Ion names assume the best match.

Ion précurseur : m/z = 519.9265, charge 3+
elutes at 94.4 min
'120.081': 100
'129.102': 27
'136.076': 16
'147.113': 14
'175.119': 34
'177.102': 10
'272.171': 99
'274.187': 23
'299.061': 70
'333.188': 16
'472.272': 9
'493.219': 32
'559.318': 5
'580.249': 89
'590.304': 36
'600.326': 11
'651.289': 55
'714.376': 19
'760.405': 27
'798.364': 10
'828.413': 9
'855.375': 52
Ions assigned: 175.119 y1 +R, 333.188 y3 +SA, 493.219 y4 +C[Carbamidomethyl], 580.249 y5 +S, 651.289 y6 +A, 798.364 y7 +F, 855.375 y8 +G, 590.304 b5, 760.405 b7 +LG, 120.081 imm. F
Candidates, best first:
- QHPQVLGFASC[Carbamidomethyl]SAR - secure
Modifications: carbamidomethylation on C11
Monoisotopic mass: 1556.7518 Da
Explained intensity: 59%
Bonds covered: 8 of 13
Species: Pseudomonas putida

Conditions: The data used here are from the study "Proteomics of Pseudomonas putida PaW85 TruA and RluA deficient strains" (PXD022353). Organism: Pseudomonas putida KT2440. The proteins underwent trypsin digestion. For these measurements the instrument was LTQ Orbitrap XL.